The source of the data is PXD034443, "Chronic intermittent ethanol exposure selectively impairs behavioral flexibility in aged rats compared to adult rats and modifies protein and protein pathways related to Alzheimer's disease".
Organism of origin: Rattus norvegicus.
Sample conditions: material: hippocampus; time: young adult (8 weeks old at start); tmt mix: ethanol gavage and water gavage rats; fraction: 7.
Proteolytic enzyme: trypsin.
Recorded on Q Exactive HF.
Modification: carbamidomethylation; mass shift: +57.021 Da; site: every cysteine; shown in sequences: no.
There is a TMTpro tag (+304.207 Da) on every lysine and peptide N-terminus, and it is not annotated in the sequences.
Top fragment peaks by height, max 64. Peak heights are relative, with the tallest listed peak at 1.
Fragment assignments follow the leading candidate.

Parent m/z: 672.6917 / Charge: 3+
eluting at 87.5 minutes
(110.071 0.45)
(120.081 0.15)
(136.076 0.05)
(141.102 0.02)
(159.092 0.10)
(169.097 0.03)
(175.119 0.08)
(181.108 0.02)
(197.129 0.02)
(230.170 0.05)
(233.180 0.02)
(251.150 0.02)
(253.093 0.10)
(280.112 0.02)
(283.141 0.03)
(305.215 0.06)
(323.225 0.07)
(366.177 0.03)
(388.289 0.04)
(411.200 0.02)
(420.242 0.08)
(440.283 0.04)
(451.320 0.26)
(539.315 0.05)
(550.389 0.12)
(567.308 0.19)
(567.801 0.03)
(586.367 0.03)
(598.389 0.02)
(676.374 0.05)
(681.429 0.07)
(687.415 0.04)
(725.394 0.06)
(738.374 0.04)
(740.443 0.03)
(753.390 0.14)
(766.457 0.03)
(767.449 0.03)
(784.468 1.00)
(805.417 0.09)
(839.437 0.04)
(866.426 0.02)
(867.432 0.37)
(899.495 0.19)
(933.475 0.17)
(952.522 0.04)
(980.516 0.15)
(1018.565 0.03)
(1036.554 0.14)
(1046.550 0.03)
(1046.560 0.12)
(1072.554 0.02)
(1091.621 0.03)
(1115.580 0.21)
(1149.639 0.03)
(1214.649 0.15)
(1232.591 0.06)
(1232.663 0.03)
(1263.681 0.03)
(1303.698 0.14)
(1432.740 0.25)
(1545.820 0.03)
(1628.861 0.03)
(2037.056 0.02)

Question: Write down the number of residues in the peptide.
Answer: Its length is 14 residues.

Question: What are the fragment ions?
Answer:
y1: 175.119
y5: 586.367
y6: 687.415
y7: 784.468
y8: 899.495
y9: 1036.554
y10: 1149.639
y11: 1263.681
b1: 420.242
b2: 567.308
b3: 753.390
b4: 867.432
b5: 980.516
y7-18: 766.457
y7-17: 767.449
y12-17: 1432.740
a2: 539.315
a4: 839.437
a5: 952.522
internal-LH: 251.150
internal-HD: 253.093
internal-LHD: 366.177
imm H: 110.071
imm F: 120.081
imm W: 159.092
whole tag: 305.215

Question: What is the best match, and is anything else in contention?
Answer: DFWNLHDPTALNIR
Confidence in the match: secure, 99%
Lower-ranked matches: none in contention

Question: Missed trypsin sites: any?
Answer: Missed sites: 0.